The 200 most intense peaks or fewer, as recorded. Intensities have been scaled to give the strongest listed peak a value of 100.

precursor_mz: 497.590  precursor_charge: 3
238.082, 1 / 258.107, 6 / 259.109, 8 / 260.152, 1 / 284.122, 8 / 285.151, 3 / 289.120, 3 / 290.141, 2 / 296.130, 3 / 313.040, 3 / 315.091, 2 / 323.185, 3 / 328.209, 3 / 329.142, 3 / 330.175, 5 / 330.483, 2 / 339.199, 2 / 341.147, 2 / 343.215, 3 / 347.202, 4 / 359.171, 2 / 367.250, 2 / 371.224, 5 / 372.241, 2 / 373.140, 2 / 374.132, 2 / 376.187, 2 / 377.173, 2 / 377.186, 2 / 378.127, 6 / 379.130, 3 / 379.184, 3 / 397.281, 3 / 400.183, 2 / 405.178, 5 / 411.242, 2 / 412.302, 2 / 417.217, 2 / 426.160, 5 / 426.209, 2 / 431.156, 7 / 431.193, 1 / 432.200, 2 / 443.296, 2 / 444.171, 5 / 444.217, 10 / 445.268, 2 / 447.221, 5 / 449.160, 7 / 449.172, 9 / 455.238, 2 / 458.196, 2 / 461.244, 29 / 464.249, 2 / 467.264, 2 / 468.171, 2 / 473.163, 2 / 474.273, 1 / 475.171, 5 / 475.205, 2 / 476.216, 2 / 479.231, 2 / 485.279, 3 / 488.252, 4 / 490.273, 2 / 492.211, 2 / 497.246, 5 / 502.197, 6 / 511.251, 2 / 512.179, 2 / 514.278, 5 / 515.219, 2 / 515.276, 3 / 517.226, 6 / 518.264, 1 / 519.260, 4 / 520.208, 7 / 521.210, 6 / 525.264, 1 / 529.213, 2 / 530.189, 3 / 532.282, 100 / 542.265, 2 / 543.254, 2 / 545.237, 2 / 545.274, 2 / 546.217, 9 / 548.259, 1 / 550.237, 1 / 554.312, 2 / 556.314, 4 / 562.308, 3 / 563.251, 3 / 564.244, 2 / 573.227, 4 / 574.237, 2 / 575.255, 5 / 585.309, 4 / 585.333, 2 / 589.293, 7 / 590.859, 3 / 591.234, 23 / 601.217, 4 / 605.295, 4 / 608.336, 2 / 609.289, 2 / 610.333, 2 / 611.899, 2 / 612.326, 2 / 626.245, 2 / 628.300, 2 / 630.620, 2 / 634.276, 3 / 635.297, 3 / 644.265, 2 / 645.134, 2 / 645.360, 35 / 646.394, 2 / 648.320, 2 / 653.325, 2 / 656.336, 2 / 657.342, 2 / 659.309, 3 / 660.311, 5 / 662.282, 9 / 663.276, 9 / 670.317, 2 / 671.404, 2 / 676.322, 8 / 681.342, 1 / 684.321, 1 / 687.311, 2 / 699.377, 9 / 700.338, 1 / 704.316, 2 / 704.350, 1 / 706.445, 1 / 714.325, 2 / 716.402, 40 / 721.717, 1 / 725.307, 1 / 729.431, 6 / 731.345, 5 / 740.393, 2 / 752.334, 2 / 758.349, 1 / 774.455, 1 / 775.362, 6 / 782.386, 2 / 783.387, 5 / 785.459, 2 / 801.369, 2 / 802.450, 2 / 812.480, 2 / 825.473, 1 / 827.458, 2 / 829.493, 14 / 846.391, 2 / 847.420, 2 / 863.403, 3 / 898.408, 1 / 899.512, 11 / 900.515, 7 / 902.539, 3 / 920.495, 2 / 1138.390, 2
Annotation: 258.107 b3, 323.185 y6(2+), 330.175 y3-17, 347.202 y3, 378.127 int. DFD, 379.130 int. DFD 13C, 405.178 b4, 444.217 y4-17, 461.244 y4, 502.197 b5-18, 514.278 y5-18, 515.276 y5-18 13C, 520.208 b5, 532.282 y5, 573.227 b6-18, 591.234 b6, 608.336 y12-18(2+), 634.276 a7, 644.265 b7-18, 645.360 y6, 662.282 b7, 699.377 y7-17, 716.402 y7, 775.362 b8, 829.493 y8, 846.391 b9
Assignment: AADFDAALALANATR (secure)
Modifications: none | Explained intensity: 46% | Backbone bonds with an ion: 10 of 14 | Protein match: N-succinylglutamate 5-semialdehyde dehydrogenase 1 (astD1, Q9AAL5) | Location: 374-388 | Protein's organism: Caulobacter vibrioides | Measured neutral mass: 1489.748 Da

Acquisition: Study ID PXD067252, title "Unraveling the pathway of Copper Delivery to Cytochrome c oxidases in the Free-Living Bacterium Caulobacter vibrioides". Source organism: Caulobacter vibrioides NA1000. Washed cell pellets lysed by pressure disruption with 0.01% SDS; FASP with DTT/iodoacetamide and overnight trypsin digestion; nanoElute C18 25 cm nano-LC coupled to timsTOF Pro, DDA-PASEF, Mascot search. Conditions of this sample: strain: NA1000; material: whole cells. Digestion of the proteins employed trypsin. MS instrument: timsTOF Pro.